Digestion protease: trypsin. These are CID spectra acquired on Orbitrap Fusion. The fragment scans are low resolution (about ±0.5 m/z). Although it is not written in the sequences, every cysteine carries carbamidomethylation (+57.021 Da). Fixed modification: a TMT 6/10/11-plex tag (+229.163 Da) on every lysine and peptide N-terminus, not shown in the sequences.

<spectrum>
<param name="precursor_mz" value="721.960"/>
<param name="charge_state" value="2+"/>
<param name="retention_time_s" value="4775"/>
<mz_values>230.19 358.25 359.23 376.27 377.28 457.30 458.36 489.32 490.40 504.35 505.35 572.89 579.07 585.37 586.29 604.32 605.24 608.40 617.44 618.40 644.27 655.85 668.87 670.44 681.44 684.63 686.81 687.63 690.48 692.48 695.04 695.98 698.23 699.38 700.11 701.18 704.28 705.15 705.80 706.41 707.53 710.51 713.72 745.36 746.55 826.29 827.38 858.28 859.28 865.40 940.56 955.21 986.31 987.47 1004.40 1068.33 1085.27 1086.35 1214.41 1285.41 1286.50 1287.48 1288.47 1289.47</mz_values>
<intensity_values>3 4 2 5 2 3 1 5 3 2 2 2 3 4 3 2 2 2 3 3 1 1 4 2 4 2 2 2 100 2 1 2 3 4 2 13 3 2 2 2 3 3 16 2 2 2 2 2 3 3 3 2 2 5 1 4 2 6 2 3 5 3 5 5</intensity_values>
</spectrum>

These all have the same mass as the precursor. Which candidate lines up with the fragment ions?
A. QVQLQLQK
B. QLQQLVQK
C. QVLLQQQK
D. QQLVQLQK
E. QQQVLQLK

Result: A, QVQLQLQK. Matching b and y ions: 12 for A, 5 for B, 6 for C, 8 for D and 7 for E.

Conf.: 0.99
Fragment ions: 376.27: y1 | 377.28: y1 13C | 457.30: b2 | 504.35: y2 | 585.37: b3 | 617.44: y3 | 681.44: b4-NH3 | 713.72: precursor-NH3²⁺